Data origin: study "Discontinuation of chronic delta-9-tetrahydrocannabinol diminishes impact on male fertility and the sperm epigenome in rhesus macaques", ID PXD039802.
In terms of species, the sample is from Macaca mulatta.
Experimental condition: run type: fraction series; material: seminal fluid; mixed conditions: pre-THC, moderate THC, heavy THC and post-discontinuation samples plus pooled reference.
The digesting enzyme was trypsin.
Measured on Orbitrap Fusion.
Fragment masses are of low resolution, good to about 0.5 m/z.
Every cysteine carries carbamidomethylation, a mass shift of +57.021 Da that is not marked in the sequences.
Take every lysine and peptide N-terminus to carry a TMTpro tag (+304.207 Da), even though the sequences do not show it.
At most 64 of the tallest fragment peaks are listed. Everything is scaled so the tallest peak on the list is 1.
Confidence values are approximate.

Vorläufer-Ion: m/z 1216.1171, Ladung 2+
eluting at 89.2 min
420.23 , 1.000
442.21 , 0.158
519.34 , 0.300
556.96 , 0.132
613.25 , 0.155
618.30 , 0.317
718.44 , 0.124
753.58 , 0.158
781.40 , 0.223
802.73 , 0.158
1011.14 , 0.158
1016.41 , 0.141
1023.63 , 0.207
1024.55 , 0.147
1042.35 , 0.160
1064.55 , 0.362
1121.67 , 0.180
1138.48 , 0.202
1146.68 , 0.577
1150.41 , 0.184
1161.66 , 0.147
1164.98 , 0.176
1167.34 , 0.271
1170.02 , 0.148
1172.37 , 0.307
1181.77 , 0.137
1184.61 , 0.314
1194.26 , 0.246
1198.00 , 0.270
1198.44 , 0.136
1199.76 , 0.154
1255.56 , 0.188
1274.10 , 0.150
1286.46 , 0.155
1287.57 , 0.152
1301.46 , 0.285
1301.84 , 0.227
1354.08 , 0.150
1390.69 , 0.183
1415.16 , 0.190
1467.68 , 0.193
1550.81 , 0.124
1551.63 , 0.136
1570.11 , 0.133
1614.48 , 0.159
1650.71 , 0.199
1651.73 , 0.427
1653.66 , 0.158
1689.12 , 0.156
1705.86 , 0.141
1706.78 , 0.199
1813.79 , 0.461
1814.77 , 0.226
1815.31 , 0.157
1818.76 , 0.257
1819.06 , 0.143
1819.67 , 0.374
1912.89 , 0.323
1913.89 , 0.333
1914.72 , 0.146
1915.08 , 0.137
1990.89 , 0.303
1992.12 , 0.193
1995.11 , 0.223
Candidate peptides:
* N(deam)VVYTCNEGYSLIGNPVAR: almost certain
Chemical formula: C100[13C]7H168N26[15N]2O34S
Calculated monoisotopic mass: 2430.2174 Da
Precursor mass error: +0.9 ppm
Explained intensity: 35%
Backbone bonds with an ion: 9 of 18
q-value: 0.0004
Peaks accounted for: b1 420.23, y4 442.21, b2 519.34, y6 613.25, b3 618.30, b4 781.40, b6 1042.35, b7-18 1138.48, y11 1146.68, y15 1650.71, b12 1705.86, y16 1813.79, y16 iso1 1814.77, b13 1818.76, y17 1912.89, y17 iso1 1913.89